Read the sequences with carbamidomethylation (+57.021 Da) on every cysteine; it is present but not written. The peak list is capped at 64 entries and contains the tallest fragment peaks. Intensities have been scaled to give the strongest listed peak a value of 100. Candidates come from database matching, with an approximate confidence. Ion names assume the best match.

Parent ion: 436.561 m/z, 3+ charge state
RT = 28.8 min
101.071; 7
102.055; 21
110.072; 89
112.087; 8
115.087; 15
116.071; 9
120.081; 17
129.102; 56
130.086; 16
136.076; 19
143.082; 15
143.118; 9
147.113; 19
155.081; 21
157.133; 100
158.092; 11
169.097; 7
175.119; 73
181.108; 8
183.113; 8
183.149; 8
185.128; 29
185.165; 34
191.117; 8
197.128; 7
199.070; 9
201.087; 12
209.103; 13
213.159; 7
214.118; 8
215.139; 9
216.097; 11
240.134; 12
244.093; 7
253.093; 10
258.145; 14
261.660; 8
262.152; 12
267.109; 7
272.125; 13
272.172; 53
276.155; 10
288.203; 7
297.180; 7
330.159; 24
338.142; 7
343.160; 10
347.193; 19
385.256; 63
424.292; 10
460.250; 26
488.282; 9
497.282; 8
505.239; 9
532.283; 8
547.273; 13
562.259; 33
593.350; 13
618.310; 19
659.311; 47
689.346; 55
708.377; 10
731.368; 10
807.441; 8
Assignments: y1 +R 175.119; y2 +I 288.203; y3 +P 385.256; y4^2 +H 261.660; y5 +A 593.350; y5^2 297.180; y6 +D 708.377; y7 +V 807.441; b2 +NE 244.093; y1-NH3 158.092; a2 216.097; E immonium 102.055; H immonium 110.072; R-NH3 immonium 112.087
Possible identities:
#1 NEKEVDAHPIR: about even
#2 NEKEVDAHPLR: about even
I/L variants: identical fragment masses.

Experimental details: The specimen is from Arabidopsis thaliana. Recorded for this sample: genotype: FER-GFP transgenic; treatment: FER-GFP pull-down. Proteins were digested with trypsin. Peptides were fragmented with HCD and the spectra were recorded on Q Exactive Plus.